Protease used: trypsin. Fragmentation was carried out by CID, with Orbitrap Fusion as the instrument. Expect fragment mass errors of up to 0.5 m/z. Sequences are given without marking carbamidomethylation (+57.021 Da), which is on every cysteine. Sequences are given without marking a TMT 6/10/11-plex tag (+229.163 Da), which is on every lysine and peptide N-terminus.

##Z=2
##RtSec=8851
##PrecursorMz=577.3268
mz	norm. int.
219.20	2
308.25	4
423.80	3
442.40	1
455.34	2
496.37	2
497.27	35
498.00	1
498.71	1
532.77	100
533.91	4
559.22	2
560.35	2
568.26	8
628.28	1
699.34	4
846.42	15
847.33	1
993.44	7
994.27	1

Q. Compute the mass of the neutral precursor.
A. Mass (neutral) 1152.639 Da, computed as (m/z − 1.00728) × 2.

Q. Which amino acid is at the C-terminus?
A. A, that is, alanine.

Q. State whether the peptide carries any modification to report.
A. No, none.

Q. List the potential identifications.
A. IVGEAFFAA
Confidence: 0.99
Next best: none in contention

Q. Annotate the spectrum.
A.
ion	m/z
b6	846.42
parent-H2O^2	568.26
b7	993.44
b5	699.34
y3	308.25
b4	628.28
b7 M+1	994.27
b6 M+1	847.33

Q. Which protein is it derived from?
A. Phosphoglycerate dehydrogenase (PAPYR_6384, A0ABQ8UHT1), residues 238 to 246.

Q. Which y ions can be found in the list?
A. y3.

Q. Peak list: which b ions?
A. b4, b5, b6 and b7.

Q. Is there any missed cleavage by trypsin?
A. It has none.